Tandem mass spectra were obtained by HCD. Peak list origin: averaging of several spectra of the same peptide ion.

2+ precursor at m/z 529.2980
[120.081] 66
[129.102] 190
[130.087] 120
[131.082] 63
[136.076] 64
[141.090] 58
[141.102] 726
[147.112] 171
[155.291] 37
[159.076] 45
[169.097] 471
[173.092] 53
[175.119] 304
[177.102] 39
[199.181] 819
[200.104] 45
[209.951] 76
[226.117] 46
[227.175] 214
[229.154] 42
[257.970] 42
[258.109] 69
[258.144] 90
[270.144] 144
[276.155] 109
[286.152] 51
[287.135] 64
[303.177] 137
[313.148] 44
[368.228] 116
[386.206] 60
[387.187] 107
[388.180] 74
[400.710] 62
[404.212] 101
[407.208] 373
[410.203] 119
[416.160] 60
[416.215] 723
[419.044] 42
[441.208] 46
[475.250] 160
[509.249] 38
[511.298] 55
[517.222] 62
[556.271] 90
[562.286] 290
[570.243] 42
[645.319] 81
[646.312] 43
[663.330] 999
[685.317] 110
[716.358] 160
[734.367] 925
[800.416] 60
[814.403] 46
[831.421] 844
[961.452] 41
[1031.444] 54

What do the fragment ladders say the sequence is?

The precursor, m/z 529.2980 with charge state 2+, has neutral mass 1056.581 Da.

y-ion ladder, read starting at the C-terminus, from H2O plus a proton (19.018):
y1 147.112: +128.094 = K
y2 276.155: +129.043 = E
y3 404.212: +128.057 = Q
y4 475.250: +71.038 = A
y5 562.286: +87.036 = S
y6 663.330: +101.044 = T
y7 734.367: +71.037 = A
y8 831.421: +97.054 = P
Remainder from the last y ion to MH+: 226.17 = perhaps L/I + L/I

Sequence with mass gaps: {226.17}PATSAQEK.

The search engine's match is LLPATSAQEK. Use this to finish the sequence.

LL weighs 226.168, for the gap of 226.17.
Total: 1056.582 Da calculated, 1056.581 Da from the precursor.

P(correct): 0.99
Annotated peaks: y1-H2O = 129.102, y1-NH3 = 130.087, internal SA-CO = 131.082, internal PA-CO = 141.102, y1 = 147.112, internal SA = 159.076, internal PA = 169.097, internal AT = 173.092, a2 = 199.181, internal AQ = 200.104, b2 = 227.175, internal QE = 258.109, y2-H2O = 258.144, internal PAT = 270.144, y2 = 276.155, internal SAQ = 287.135, y3-H2O = 386.206, y3-NH3 = 387.187, internal TSAQ = 388.180, y3 = 404.212, y8-H2O++ = 407.208, y8++ = 416.215, y4 = 475.250, internal PATSAQ = 556.271, y5 = 562.286, y6-H2O = 645.319, y6-H2O isotope = 646.312, y6 = 663.330, y7-H2O = 716.358, y7 = 734.367, y8 = 831.421